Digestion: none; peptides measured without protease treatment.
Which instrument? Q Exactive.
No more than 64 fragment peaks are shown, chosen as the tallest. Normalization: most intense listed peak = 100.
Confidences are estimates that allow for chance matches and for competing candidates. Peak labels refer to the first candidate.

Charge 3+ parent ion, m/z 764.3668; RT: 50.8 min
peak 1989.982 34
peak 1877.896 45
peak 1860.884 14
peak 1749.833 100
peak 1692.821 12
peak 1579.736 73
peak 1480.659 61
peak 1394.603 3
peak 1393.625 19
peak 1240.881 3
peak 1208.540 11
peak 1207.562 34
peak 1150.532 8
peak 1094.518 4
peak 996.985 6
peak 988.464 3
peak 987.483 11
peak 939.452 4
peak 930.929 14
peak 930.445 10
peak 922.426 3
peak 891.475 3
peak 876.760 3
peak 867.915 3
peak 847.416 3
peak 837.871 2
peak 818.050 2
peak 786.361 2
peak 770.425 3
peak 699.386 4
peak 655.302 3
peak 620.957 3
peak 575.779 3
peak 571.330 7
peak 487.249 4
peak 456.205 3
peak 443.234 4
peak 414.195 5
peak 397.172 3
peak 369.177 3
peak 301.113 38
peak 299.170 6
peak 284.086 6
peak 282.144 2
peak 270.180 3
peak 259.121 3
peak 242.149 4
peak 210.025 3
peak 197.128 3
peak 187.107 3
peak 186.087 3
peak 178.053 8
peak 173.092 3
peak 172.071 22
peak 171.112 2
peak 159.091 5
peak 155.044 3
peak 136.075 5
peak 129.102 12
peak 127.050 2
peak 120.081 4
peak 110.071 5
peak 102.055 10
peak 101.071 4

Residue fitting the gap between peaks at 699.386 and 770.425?
A gap of 71.039 fits alanine (A), residue mass 71.037.

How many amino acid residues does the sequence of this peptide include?
21 residues.

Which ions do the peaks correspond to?
173.092 is y2+ +PG | 443.234 is y4+ +NR | 571.330 is y5+ +K | 699.386 is y6+ +Q | 770.425 is y7+ +A | 930.445 is y8+ +C(+57.02) | 987.483 is y9+ +G | 1150.532 is y10+ +Y | 575.779 is y10++ | 1207.562 is y11+ +G | 1393.625 is y12+ +W | 1480.659 is y13+ +S | 1579.736 is y14+ +V | 1692.821 is y15+ +I | 1749.833 is y16+ +G | 1877.896 is y17+ +Q | 939.452 is y17++ | 172.071 is b2+ +NG | 301.113 is b3+ +E | 414.195 is b4+ +L | 1860.884 is y17-NH3+ | 930.929 is y17-NH3++ | 155.044 is b2-NH3+ | 284.086 is b3-NH3+ | 397.172 is b4-NH3+ | 171.112 is internal GI | 186.087 is internal QG | 187.107 is internal VS | 242.149 is internal LQ | 270.180 is internal GIV | 299.170 is internal LQG | 101.071 is immonium Q | 102.055 is immonium E | 136.075 is immonium Y | 159.091 is immonium W

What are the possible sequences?
1. NGELQGIVSWGYGC(+57.02)AQKNRPG (0.90)

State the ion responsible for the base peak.
The ion y16+ gives the peak at m/z 1749.833; it corresponds to the last 16 residues (GIVSWGYGCAQKNRPG), charge 1+.

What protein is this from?
Trypsin-2 (PRSS2, P07478, Homo sapiens), residues 207 to 227.